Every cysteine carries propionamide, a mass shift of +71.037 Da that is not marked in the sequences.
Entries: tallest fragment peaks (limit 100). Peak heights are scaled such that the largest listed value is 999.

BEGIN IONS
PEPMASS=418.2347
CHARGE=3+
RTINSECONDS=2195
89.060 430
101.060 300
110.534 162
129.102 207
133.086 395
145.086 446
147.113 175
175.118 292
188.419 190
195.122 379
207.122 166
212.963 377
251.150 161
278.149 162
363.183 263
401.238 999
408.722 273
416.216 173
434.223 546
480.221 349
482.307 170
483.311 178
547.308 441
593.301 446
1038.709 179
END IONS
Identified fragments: y1 +K = 147.11, y3 +SE = 363.18, y4 +A = 434.22, y5 +I = 547.31, b2 +IH = 251.15, b4 +ND = 480.22, b5 +L = 593.30, y1-18 = 129.10, y4-18 = 416.22, b7-18^2 = 401.24
Peptide call: IHNDLLIASEK (0.99)
Modifications: none; Formula: C55H93N15O18; Cleavages seen: 7 of 10; Order taken from the database: I1-H2, N3-D4, S9-E10

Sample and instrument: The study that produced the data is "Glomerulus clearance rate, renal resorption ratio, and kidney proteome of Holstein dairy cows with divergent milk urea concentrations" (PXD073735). The sample comes from Bos taurus. Experimental condition: strain: German Holstein; material: kidney cortex and medulla; medium: total mixed ration, 15% crude protein. Digest: trypsin. The measurements were made on Q Exactive HF.